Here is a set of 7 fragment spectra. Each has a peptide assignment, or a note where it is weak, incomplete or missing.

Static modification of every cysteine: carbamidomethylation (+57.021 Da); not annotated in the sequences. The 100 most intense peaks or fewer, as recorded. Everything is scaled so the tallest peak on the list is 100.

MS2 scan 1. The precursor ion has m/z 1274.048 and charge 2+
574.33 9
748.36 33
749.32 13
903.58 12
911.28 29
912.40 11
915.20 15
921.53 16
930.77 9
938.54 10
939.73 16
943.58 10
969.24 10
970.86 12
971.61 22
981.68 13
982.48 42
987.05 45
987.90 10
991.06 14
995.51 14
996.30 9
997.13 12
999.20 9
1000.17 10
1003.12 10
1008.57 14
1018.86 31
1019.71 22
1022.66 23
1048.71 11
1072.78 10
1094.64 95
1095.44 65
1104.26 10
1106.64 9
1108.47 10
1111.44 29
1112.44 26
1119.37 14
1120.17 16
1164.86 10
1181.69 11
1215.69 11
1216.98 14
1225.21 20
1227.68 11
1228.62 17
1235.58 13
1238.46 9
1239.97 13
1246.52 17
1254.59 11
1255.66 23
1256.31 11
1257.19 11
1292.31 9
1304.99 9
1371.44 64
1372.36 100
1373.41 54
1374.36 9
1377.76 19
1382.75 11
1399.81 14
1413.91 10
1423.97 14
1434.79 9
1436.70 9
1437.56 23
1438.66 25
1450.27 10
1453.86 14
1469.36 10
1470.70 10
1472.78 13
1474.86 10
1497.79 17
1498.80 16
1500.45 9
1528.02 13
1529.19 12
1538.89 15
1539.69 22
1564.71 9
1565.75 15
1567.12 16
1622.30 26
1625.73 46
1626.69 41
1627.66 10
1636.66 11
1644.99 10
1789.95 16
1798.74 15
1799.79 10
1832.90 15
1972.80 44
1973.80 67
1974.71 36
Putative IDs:
#1 LMEEAPSYSTYYEAYEVNCAR isolated at M+1 - 0.99
Calculated monoisotopic mass: 2545.0777 Da; Source protein: Non-specific serine/threonine protein kinase (CHLRE_02g088750v5, A0A2K3E138); Residues: 4603-4623
Peak assignments:
574.33,b5
748.36,y6
749.32,y6 M+1
911.28,y7
912.40,y7 M+1
938.54,y15(2+)
982.48,y8
987.05,y16(2+)
1111.44,y9
1216.98,y20(2+)
1254.59,b11-18
1437.56,y11
1438.66,y11 M+1
1564.71,b13
1625.73,y13
1626.69,y13 M+1
1798.74,b15
1799.79,b15 M+1
1972.80,y16

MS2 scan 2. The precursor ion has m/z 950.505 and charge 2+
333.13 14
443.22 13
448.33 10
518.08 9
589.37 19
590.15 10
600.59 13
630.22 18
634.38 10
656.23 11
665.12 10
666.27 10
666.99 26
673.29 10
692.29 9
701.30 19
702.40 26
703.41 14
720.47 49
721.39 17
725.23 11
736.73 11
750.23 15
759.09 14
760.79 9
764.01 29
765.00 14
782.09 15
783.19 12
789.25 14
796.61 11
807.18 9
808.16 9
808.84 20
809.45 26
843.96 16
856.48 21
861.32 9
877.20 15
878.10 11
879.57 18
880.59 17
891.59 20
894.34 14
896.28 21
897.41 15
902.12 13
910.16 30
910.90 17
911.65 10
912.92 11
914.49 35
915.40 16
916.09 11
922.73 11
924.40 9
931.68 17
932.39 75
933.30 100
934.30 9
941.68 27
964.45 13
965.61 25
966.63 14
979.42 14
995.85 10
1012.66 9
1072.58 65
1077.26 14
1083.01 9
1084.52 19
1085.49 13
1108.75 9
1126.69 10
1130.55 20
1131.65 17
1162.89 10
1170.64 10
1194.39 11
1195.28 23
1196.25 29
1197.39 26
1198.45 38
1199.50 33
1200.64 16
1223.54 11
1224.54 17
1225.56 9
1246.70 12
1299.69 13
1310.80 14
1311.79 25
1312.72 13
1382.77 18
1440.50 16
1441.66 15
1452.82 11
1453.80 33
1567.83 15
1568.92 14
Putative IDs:
#1 RSSELGAPQ(+0.98)SAIIAANWK - 0.65
#2 RSSELGAPQSAIIAAN(+0.98)WK - 0.10
The peaks do not settle the modification site.
Peak assignments for the leading candidate:
333.13,y2
443.22,b4-17
589.37,y5
630.22,b6
673.29,a7
701.30,b7
702.40,y6
703.41,y6 M+1
941.68,parent-18(2+)
1198.45,b12
1311.79,b13
1312.72,b13 M+1
1382.77,b14
1453.80,b15
1567.83,b16
1568.92,b16 M+1

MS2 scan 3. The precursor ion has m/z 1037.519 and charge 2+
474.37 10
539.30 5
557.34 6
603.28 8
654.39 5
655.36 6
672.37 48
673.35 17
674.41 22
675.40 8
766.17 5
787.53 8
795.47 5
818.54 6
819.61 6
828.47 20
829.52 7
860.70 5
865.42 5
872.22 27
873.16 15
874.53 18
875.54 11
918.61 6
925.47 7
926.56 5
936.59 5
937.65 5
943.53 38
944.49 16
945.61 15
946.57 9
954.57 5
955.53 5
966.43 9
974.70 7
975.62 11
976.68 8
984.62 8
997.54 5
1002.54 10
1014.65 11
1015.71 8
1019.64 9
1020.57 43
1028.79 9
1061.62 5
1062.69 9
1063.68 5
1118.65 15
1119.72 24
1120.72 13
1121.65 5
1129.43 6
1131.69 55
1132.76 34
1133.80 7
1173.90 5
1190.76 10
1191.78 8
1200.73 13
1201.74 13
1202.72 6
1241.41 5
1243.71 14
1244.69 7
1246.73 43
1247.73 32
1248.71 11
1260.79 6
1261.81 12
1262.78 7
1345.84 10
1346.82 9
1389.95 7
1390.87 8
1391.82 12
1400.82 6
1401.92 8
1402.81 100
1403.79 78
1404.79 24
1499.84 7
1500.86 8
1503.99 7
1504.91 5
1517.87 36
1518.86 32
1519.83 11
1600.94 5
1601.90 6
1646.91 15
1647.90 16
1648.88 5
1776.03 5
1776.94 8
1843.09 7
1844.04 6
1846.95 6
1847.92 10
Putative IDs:
#1 KVAEEN(+0.98)GVDVSASIAELEGR - 0.99
Calculated monoisotopic mass: 2073.0226 Da; Source protein: acetyl-CoA carboxytransferase (CHLRE_12g519100v5, A8J646); Residues: 91-110
Peak assignments:
474.37,y4
539.30,b5-18
557.34,b5
603.28,y5
654.39,b6-18
655.36,b6-17
672.37,b6
673.35,b6 M+1
674.41,y6
675.40,y6 M+1
787.53,y7
828.47,b8
829.52,b8 M+1
874.53,y8
875.54,y8 M+1
925.47,b9-18
943.53,b9
944.49,b9 M+1
945.61,y9
946.57,y9 M+1
1014.65,y10-18
1015.71,y10-18 M+1
1028.79,parent-18(2+)
1131.69,y11
1132.76,y11 M+1
1200.73,b12
1246.73,y12
1247.73,y12 M+1
1345.84,y13
1346.82,y13 M+1
1400.82,b14
1402.81,y14
1403.79,y14 M+1
1499.84,y15-18
1500.86,y15-17
1517.87,y15
1518.86,y15 M+1
1600.94,b16
1646.91,y16
1647.90,y16 M+1
1776.03,y17
1843.09,b18
1844.04,b18 M+1
1846.95,y18

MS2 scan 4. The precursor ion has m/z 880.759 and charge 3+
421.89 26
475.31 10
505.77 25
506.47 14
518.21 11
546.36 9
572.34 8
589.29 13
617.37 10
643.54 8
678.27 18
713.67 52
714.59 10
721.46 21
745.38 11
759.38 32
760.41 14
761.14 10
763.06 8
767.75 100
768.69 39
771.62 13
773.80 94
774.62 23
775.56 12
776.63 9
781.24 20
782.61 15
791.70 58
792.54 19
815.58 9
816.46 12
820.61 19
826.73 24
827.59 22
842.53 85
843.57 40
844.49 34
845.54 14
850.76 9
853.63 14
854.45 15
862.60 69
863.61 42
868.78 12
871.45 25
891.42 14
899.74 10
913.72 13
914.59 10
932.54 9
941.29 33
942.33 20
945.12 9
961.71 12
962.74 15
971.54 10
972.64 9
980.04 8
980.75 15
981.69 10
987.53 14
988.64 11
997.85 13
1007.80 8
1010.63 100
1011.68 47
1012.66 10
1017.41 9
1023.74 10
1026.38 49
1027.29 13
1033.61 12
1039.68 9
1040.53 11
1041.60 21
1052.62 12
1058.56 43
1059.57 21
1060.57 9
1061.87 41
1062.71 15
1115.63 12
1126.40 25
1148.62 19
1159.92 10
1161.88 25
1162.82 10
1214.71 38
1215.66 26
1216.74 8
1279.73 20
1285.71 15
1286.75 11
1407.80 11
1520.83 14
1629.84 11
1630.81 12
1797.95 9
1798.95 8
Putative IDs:
#1 DAMAEAGIDLAGVATDQPAPGAAAAEQK isolated at M+1 - 0.95
Calculated monoisotopic mass: 2638.2545 Da; Source protein: Queuine tRNA-ribosyltransferase catalytic subunit 1 (CHLRE_12g558400v5, A0A2K3D5N3); Residues: 398-425
Peak assignments:
421.89,y9(2+)
475.31,y4
518.21,b5
546.36,y5
589.29,b6
617.37,y6
643.54,b14(2+)
713.67,y15(2+)
745.38,y8
759.38,b8
760.41,b8 M+1
763.06,y16(2+)
791.70,y17(2+)
815.58,b17(2+)
842.53,y9
843.57,y9 M+1
899.74,b19(2+)
941.29,y20(2+)
987.53,b10
988.64,b10 M+1
997.85,y21(2+)
1010.63,y11
1011.68,y11 M+1
1026.38,y22(2+)
1040.53,b11-18
1058.56,b11
1059.57,b11 M+1
1061.87,y23(2+)
1115.63,b12
1126.40,y24(2+)
1161.88,y25(2+)
1214.71,b13
1215.66,b13 M+1
1285.71,b14
1286.75,b14 M+1
1629.84,b17
1630.81,b17 M+1
1797.95,b19
1798.95,b19 M+1

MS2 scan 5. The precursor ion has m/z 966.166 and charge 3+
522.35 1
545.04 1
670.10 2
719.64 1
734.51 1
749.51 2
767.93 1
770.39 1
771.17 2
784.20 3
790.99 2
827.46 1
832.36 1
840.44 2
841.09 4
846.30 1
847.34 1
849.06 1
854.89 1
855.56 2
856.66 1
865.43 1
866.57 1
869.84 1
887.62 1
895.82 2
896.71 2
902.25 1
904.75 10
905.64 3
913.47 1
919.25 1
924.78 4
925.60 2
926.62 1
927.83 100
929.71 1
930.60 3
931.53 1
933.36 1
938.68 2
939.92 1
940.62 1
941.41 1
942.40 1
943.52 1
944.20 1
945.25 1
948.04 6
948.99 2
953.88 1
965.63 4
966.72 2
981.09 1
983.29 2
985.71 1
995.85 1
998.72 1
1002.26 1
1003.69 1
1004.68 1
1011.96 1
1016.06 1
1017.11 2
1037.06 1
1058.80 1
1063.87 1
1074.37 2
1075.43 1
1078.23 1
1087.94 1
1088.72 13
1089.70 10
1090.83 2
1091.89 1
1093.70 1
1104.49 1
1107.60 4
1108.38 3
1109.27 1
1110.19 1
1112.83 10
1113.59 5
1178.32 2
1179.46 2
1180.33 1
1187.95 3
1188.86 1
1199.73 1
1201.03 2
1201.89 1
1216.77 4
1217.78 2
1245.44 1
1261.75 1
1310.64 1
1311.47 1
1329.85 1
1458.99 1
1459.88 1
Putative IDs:
#1 AVHNCLAVVENMVEIQPELGAVFVEK isolated at M+1 - 0.85
Calculated monoisotopic mass: 2894.4670 Da; Source protein: Beta-catenin-like protein 1 N-terminal domain-containing protein (CHLRE_02g093300v5, A0A2K3E1E8); Residues: 243-268
Peak assignments:
784.20,b14(2+)
904.75,b16(2+)
1088.72,y10
1089.70,y10 M+1
1187.95,b22(2+)
1216.77,y11
1217.78,y11 M+1

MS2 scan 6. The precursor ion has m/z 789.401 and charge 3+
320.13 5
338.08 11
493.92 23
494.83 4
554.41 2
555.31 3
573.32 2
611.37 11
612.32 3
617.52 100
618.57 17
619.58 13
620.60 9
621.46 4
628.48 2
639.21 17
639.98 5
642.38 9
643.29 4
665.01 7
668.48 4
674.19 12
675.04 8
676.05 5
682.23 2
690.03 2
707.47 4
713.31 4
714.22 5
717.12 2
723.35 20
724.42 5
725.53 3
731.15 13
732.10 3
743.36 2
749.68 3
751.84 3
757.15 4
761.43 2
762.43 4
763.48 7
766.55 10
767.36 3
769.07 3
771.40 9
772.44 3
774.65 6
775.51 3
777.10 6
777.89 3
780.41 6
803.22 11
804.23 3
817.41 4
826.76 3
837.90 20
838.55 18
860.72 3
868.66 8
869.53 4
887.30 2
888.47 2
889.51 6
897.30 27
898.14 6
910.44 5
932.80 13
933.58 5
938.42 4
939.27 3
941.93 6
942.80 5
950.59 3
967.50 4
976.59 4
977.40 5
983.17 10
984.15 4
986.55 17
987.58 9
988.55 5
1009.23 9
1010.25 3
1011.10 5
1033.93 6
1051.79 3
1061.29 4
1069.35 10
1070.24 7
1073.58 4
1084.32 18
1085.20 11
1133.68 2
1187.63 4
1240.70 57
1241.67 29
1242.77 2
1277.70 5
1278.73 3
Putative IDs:
#1 VEATTAGMGSPSPPGHILTLSDAR isolated at M+1 - 0.99
Calculated monoisotopic mass: 2364.1744 Da; Source protein: FIST domain-containing protein (CHLRE_08g383450v5, A0A2K3DI79); Residues: 493-516
Peak assignments:
555.31,b6-18
573.32,b6
639.21,y12(2+)
642.38,b14(2+)
731.15,y14(2+)
743.36,b8-18
761.43,b8
803.22,y16(2+)
897.30,y18(2+)
932.80,y19(2+)
983.17,y20(2+)
1069.35,y22(2+)

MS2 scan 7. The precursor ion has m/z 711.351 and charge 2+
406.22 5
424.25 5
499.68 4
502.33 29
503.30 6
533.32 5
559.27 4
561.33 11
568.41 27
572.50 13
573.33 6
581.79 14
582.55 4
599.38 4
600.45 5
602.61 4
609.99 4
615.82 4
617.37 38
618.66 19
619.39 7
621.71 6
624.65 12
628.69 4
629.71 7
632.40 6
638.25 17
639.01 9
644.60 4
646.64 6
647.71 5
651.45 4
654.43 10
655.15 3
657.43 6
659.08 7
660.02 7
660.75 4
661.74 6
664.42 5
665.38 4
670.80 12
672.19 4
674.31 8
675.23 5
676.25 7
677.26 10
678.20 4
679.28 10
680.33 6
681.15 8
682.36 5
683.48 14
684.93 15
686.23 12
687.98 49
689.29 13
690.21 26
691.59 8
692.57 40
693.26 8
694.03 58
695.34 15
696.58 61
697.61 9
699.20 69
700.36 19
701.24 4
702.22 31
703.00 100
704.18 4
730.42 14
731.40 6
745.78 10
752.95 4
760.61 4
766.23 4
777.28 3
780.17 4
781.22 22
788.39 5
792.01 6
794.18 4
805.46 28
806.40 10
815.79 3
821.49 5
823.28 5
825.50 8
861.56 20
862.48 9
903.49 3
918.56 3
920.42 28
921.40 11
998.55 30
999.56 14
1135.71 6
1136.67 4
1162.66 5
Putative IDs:
#1 NATHHMIN(+0.98)GANLK - 0.98
Calculated monoisotopic mass: 1420.6881 Da; Source protein: Phosphoglycerate dehydrogenase (CHLRE_07g344550v5, A0A2K3DKU5); Residues: 304-316
Peak assignments:
406.22,b4-18
424.25,b4
502.33,y5
503.30,y5 M+1
533.32,a5
561.33,b5
568.41,y10(2+)
581.79,b11(2+)
617.37,y6
654.43,y12(2+)
674.31,b6-18
702.22,parent-18(2+)
730.42,y7
731.40,y7 M+1
788.39,b7-17
805.46,b7
806.40,b7 M+1
861.56,y8
862.48,y8 M+1
903.49,b8-17
920.42,b8
921.40,b8 M+1
998.55,y9
999.56,y9 M+1
1162.66,b11

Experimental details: Sample source (organism): Chlamydomonas reinhardtii. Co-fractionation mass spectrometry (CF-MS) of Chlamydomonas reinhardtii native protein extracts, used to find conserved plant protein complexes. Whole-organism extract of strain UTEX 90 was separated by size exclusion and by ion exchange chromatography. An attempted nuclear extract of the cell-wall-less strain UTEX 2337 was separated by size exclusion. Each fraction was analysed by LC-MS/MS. The enzyme used for digestion was trypsin. Fragments were measured at unit resolution, so match them within 0.5 m/z.